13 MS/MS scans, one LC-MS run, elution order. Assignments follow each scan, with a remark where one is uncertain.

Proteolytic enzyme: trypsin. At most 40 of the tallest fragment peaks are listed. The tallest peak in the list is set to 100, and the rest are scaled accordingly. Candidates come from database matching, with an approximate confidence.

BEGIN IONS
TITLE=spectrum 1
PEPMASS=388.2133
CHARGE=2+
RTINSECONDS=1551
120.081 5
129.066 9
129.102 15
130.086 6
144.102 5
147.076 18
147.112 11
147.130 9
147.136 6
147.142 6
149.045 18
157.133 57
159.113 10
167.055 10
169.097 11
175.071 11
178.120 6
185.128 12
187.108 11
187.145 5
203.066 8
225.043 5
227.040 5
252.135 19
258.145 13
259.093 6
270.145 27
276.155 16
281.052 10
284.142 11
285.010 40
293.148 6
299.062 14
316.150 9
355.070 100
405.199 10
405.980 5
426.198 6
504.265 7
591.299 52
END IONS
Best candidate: ALSVEEK (good)
Modified residues: none; Elemental formula: C33H58N8O13; Precursor mass error: -0.4 ppm; Share of listed intensity explained: 34%; Bonds covered: 5 of 6; Precursor neutral mass: 774.412 Da
Annotated peaks:
129.102 → y_1-H2O
130.086 → y_1-NH3
147.112 → y_1
157.133 → a_2
185.128 → b_2
258.145 → y_2-H2O
276.155 → y_2
316.150 → int(SVE)
405.199 → y_3
504.265 → y_4
591.299 → y_5

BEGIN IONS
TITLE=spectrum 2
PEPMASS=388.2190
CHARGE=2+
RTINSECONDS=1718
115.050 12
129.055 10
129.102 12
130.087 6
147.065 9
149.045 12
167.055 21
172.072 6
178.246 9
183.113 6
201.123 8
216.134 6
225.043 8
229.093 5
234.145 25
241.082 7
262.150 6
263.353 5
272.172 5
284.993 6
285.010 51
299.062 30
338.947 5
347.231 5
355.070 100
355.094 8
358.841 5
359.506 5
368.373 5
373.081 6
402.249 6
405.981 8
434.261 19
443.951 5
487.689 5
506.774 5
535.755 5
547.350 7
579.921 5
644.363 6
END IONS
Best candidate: GGNLSLSK (firm)
Modified residues: none; Elemental formula: C32H58N10O12; Precursor mass error: -0.2 ppm; Share of listed intensity explained: 22%; Bonds covered: 5 of 7; Precursor neutral mass: 774.423 Da
Annotated peaks:
115.050 → b_2
129.102 → y_1-H2O
130.087 → y_1-NH3
216.134 → y_2-H2O
229.093 → b_3
234.145 → y_2
347.231 → y_3
434.261 → y_4
547.350 → y_5
644.363 → y_6-NH3

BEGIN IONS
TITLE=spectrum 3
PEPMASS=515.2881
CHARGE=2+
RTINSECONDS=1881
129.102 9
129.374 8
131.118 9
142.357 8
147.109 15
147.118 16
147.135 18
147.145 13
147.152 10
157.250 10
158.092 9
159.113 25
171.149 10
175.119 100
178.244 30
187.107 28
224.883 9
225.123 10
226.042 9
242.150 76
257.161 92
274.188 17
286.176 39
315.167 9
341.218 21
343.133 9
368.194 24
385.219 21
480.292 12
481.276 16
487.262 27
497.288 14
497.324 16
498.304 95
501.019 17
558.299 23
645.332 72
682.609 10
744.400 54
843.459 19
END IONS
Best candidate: SVVVSAGGTPR (firm)
Modified residues: none; Elemental formula: C43H76N14O15; Precursor mass error: +0.2 ppm; Share of listed intensity explained: 38%; Bonds covered: 6 of 10; Precursor neutral mass: 1028.562 Da
Annotated peaks:
158.092 → y_1-NH3
159.113 → a_2
175.119 → y_1
187.107 → b_2
286.176 → b_3
315.167 → int(VSAG)
487.262 → y_5
558.299 → y_6
645.332 → y_7
744.400 → y_8

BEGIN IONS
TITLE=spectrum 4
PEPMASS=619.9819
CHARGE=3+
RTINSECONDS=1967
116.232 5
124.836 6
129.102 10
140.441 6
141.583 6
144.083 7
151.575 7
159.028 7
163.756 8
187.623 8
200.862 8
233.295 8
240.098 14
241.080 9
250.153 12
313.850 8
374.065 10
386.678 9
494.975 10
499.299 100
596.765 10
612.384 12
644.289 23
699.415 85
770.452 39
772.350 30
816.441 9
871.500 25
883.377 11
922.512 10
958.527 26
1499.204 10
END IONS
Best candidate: KEQEEQQSTASLPVQR (firm)
Modified residues: none; Elemental formula: C76H128N24O30; Precursor mass error: +0.6 ppm; Share of listed intensity explained: 68%; Bonds covered: 8 of 15; Precursor neutral mass: 1856.924 Da
Annotated peaks:
250.153 → y_4 2+
386.678 → b_6 2+
499.299 → y_4
612.384 → y_5
644.289 → b_5
699.415 → y_6
770.452 → y_7
772.350 → b_6
871.500 → y_8
883.377 → b_7-NH3
958.527 → y_9

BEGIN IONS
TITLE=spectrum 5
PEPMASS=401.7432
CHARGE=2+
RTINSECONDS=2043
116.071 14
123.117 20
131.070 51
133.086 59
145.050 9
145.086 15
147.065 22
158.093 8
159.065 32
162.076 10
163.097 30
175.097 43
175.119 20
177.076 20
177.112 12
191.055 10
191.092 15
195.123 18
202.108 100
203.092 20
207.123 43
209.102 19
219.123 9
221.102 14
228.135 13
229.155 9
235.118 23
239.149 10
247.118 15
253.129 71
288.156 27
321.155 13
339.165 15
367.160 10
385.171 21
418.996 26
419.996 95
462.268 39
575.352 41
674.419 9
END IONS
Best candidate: GAVITVSR (good)
Modified residues: none; Elemental formula: C34H63N11O11; Precursor mass error: +1.2 ppm; Share of listed intensity explained: 12%; Bonds covered: 4 of 7; Precursor neutral mass: 801.472 Da
Annotated peaks:
158.093 → y_1-NH3
175.119 → y_1
228.135 → b_3
462.268 → y_4
575.352 → y_5
674.419 → y_6

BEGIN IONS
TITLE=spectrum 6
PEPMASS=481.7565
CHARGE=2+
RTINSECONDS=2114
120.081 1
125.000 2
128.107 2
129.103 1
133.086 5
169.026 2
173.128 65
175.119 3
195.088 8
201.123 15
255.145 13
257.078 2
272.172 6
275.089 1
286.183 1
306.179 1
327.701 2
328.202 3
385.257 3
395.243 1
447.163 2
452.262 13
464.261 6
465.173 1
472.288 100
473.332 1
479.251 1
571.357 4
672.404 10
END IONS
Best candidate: (ac)-HDPVSPLR (speculative)
Precursor neutral mass: 961.498 Da
Annotated peaks:
175.119 → y_1
286.183 → y_5 2+
385.257 → y_3
472.288 → y_4
571.357 → y_5

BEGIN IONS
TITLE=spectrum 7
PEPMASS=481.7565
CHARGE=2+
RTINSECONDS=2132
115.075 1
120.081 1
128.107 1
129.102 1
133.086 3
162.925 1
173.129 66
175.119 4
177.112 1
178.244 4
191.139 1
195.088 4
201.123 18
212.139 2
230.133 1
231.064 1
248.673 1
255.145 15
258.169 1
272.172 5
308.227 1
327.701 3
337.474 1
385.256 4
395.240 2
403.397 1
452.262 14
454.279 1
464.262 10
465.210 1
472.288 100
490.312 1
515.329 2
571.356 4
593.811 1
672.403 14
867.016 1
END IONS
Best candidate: (ac)-HDPVSPLR (tentative)
Precursor neutral mass: 961.498 Da
Annotated peaks:
175.119 → y_1
385.256 → y_3
454.279 → y_4-H2O
472.288 → y_4
571.356 → y_5

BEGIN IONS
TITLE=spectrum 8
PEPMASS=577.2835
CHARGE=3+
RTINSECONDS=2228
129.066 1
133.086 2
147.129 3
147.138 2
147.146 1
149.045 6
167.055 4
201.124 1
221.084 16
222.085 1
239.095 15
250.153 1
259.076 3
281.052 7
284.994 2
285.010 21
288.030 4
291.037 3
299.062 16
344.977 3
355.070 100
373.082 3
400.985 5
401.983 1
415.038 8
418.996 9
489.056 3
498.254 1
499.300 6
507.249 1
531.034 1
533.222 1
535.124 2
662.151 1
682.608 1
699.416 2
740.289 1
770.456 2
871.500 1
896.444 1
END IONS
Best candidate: EQEEQQSTASLPVQR (good)
Modified residues: none; Elemental formula: C70H116N22O29; Precursor mass error: +0.5 ppm; Share of listed intensity explained: 5%; Bonds covered: 4 of 14; Precursor neutral mass: 1728.829 Da
Annotated peaks:
250.153 → y_4 2+
499.300 → y_4
699.416 → y_6
770.456 → y_7
871.500 → y_8

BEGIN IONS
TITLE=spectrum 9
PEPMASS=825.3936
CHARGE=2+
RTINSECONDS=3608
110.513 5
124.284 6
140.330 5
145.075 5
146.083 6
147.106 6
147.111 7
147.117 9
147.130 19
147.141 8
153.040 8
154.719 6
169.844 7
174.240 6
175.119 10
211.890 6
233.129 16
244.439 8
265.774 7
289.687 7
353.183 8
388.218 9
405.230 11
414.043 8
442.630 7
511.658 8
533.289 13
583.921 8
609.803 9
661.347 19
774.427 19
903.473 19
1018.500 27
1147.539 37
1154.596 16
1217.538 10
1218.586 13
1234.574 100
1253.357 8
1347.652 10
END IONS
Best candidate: ASSGLSEDEIQQMVR (firm)
Modified residues: none; Elemental formula: C66H112N20O27S; Precursor mass error: -0.0 ppm; Share of listed intensity explained: 53%; Bonds covered: 10 of 14; Precursor neutral mass: 1648.773 Da
Annotated peaks:
175.119 → y_1
405.230 → y_3
533.289 → y_4
661.347 → y_5
774.427 → y_6
903.473 → y_7
1018.500 → y_8
1147.539 → y_9
1217.538 → y_10-NH3
1234.574 → y_10
1347.652 → y_11

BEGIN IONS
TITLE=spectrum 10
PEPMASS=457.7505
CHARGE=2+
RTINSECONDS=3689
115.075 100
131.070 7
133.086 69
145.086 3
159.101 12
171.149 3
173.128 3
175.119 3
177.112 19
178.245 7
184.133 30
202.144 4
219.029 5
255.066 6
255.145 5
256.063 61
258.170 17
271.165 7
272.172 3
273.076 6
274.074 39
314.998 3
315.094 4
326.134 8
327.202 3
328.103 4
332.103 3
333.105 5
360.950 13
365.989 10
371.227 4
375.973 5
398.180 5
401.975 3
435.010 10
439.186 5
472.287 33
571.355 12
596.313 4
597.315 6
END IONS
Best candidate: EVDVSIPR (good)
Modified residues: none; Elemental formula: C39H67N11O14; Precursor mass error: -0.5 ppm; Share of listed intensity explained: 12%; Bonds covered: 4 of 7; Precursor neutral mass: 913.486 Da
Annotated peaks:
175.119 → y_1
255.145 → y_2-NH3
272.172 → y_2
326.134 → b_3-H2O
472.287 → y_4
571.355 → y_5

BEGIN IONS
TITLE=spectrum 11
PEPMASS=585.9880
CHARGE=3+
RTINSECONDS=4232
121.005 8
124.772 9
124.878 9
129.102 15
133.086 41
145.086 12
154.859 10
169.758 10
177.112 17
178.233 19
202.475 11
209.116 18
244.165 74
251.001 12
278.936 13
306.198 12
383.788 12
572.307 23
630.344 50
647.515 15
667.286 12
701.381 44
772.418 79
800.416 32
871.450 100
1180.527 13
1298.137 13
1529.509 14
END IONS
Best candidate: NKSELIDAIAASADIPK (good)
Modified residues: none; Elemental formula: C76H130N20O27; Precursor mass error: +0.4 ppm; Share of listed intensity explained: 60%; Bonds covered: 7 of 16; Precursor neutral mass: 1754.942 Da
Annotated peaks:
129.102 → y_1-H2O
244.165 → y_2
572.307 → b_5
630.344 → y_6
701.381 → y_7
772.418 → y_8
800.416 → b_7
871.450 → b_8

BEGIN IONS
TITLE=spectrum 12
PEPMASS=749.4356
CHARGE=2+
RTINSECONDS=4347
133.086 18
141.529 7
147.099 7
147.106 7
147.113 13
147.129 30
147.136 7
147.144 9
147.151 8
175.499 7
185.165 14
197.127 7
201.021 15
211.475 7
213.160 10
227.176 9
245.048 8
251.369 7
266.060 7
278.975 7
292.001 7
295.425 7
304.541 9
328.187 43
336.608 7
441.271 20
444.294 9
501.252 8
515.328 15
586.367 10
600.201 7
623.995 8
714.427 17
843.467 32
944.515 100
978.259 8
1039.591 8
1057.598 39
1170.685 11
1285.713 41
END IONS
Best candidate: IVDLLTEQAAAVVR (firm)
Modified residues: none; Elemental formula: C66H116N18O21; Precursor mass error: +0.3 ppm; Share of listed intensity explained: 62%; Bonds covered: 9 of 13; Precursor neutral mass: 1496.857 Da
Annotated peaks:
185.165 → a_2
213.160 → b_2
227.176 → int(LL)
328.187 → b_3
441.271 → b_4
444.294 → y_4
515.328 → y_5
586.367 → y_6
714.427 → y_7
843.467 → y_8
944.515 → y_9
1039.591 → y_10-H2O
1057.598 → y_10
1170.685 → y_11
1285.713 → y_12

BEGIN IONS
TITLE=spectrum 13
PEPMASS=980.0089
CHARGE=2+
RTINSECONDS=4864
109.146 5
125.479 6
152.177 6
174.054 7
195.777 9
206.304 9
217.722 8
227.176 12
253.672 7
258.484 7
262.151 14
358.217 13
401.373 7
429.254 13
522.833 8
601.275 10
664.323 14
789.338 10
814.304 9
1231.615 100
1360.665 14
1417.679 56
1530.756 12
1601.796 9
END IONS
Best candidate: LLMAIGEPELLDTSVDSR (good)
Modified residues: none; Elemental formula: C84H143N21O30S; Precursor mass error: +0.1 ppm; Share of listed intensity explained: 71%; Bonds covered: 8 of 17; Precursor neutral mass: 1958.003 Da
Annotated peaks:
227.176 → b_2
262.151 → y_2
358.217 → b_3
429.254 → b_4
664.323 → y_6
1231.615 → y_11
1360.665 → y_12
1417.679 → y_13
1530.756 → y_14
1601.796 → y_15